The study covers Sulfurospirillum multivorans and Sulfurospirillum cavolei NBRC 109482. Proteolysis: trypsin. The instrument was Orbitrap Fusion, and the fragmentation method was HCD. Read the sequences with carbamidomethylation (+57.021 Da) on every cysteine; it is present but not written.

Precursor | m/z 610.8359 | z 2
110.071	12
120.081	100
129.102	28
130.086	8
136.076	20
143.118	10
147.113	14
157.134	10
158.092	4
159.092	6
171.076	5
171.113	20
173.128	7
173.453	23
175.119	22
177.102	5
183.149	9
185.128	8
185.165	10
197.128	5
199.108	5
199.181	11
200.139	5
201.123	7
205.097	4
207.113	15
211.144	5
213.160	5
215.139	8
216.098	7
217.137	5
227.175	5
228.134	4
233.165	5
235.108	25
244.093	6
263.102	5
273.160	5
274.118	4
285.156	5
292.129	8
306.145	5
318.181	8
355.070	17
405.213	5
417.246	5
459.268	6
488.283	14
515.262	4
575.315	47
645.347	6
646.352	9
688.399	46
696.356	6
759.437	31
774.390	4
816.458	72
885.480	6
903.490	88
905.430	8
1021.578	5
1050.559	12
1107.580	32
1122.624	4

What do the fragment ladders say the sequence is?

Precursor neutral mass is 1219.657 Da (m/z 610.8359, charge state 2+).

y ions, from the C-terminus, starting at water plus a proton (19.018):
y1 175.119: +156.101 = R
y3 417.246: +242.127 = a gap consistent with E + L/I, or K + N
y4 488.283: +71.037 = A
y5 575.315: +87.032 = S
y6 688.399: +113.084 = L/I
y7 759.437: +71.038 = A
y8 816.458: +57.021 = G
y9 903.490: +87.032 = S
y10 1050.559: +147.069 = F
y11 1107.580: +57.021 = G
From: last y ion; to: whole peptide (MH+); difference: 113.08 = L/I

Stepping through the b ions from the N-terminus, beginning from a proton (1.007):
b2 171.113: +170.106 = a gap consistent with A + V, or G + L/I
b3 318.181: +147.068 = F
b4 405.213: +87.032 = S
b ion 646.352: +241.139 = a gap consistent with L/I + Q

These singly charged ions give only part of the sequence: LGFSGALSA{242.127}R. Any L could be I.

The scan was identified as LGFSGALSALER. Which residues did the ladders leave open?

Gap 242.127 -> LE (242.127)
The peptide's calculated mass is 1219.656 Da.

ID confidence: 99%
Ions assigned: 120.08 (Imm-F), 143.12 (a2), 157.13 (int AL-CO), 158.09 (y1-NH3), 171.11 (b2), 173.13 (int LS-CO), 175.12 (y1), 177.10 (int GF-CO), 185.13 (int AL), 201.12 (int LS), 205.10 (int GF), 207.11 (int FS-CO), 216.10 (int SGA), 235.11 (int FS), 274.12 (int GFS-H2O), 292.13 (int GFS), 318.18 (b3), 405.21 (b4), 417.25 (y3), 488.28 (y4), 515.26 (b6-H2O), 575.32 (y5), 646.35 (b7), 688.40 (y6), 759.44 (y7), 816.46 (y8), 885.48 (y9-H2O), 903.49 (y9), 1050.56 (y10), 1107.58 (y11)
Probable co-eluting peptide: EWMEWIGNR (2+), giving 459.27 (y4), 645.35 (y5), 774.39 (y6), 905.43 (y7)